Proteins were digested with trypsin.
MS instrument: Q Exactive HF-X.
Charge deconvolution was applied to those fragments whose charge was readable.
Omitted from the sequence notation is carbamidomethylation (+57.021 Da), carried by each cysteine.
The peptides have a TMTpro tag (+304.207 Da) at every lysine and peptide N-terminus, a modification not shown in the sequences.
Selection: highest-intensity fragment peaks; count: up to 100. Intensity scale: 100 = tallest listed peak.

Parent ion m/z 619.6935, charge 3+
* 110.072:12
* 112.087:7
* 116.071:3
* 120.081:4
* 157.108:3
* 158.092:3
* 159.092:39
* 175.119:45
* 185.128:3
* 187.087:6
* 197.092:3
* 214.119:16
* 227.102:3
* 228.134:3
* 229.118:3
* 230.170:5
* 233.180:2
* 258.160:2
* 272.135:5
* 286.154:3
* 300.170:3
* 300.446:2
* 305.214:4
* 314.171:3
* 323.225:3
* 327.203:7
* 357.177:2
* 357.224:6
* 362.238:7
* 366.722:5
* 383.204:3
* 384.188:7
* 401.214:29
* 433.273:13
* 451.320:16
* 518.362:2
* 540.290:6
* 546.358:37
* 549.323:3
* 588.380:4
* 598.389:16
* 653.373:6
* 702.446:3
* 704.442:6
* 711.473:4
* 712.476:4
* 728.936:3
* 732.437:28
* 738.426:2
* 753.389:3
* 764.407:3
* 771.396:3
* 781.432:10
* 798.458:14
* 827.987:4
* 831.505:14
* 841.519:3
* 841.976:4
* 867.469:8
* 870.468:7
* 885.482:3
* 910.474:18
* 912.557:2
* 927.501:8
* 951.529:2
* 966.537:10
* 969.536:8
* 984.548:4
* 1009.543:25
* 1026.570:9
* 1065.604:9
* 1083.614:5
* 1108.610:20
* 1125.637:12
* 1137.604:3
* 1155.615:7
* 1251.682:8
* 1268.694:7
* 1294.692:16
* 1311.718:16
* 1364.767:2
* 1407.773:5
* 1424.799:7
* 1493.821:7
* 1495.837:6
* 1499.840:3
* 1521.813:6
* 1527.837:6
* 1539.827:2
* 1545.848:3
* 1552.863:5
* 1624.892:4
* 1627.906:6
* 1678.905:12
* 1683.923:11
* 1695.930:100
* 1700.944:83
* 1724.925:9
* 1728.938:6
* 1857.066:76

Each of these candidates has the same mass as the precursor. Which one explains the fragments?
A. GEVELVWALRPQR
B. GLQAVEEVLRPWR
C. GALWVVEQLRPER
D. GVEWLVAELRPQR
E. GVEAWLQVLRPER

(C)

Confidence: very high, 99%
Marked peaks:
175.119,y1+
401.214,y3+
798.458,y6+
927.501,y7+
1026.570,y8+
1125.637,y9+
1311.718,y10+
1424.799,y11+
1495.837,y12+
362.238,b1+
433.273,b2+
546.358,b3+
732.437,b4+
831.505,b5+
728.936,b10++
841.976,b12++
157.108,y1-H2O+
158.092,y1-NH3+
286.154,y2-H2O+
383.204,y3-H2O+
384.188,y3-NH3+
540.290,y4-NH3+
653.373,y5-NH3+
781.432,y6-NH3+
910.474,y7-NH3+
1009.543,y8-NH3+
1108.610,y9-NH3+
1294.692,y10-NH3+
1407.773,y11-NH3+
912.557,b6-H2O+
518.362,a3+
704.442,a4+
1857.066,precursor+
185.128,internal AL
227.102,internal PE
229.118,internal VE
300.170,internal LW
357.177,internal VEQ
112.087,immonium R-NH3
159.092,immonium W
305.214,cleaved tag